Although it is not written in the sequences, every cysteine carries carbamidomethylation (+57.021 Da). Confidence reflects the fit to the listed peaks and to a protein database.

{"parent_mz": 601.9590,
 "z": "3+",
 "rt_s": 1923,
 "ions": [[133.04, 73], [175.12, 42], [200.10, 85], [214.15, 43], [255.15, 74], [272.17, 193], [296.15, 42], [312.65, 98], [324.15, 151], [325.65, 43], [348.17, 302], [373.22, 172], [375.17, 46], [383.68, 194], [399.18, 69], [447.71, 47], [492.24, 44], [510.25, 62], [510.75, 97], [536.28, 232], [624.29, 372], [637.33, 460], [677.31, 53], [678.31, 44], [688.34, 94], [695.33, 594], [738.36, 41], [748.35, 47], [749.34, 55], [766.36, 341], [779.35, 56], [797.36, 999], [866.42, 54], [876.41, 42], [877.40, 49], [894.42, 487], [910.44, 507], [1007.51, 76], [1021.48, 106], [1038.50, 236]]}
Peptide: HWSVNAAQICTYTPR
Match probability: 99%
Other candidates: -
Mods: only the fixed ones
Elemental formula: C79H118N24O23S
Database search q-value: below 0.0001
Protein: limulus clotting factor C (NEZAVI_LOCUS14981, A0A9P0MWT7)
Location: 193-207
Taxon: Nezara viridula
Order taken from the database: H1-W2, S3-V4
Fragment ions:
175.12 y1
272.17 y2
373.22 y3
536.28 y4
637.33 y5
797.36 y6
399.18 y6 2+
910.44 y7
1038.50 y8
324.15 b2
510.25 b4
624.29 b5
312.65 b5 2+
695.33 b6
348.17 b6 2+
766.36 b7
383.68 b7 2+
894.42 b8
447.71 b8 2+
1007.51 b9
255.15 y2-NH3
779.35 y6-H2O
1021.48 y8-NH3
510.75 y8-H2O 2+
688.34 y12-H2O 2+
492.24 b4-H2O
677.31 b6-H2O
748.35 b7-H2O
749.34 b7-NH3
375.17 b7-NH3 2+
876.41 b8-H2O
877.40 b8-NH3
296.15 a2
738.36 a7
866.42 a8
200.10 int. AQ
133.04 imm. C(cam)

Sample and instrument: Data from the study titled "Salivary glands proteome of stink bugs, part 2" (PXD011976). The sample comes from Nezara viridula. Sample details: material: salivary glands; sex and stage: mature female; extract: soluble protein extract, trypsin digest. The digestion used trypsin. The instrument used was Q Exactive Plus.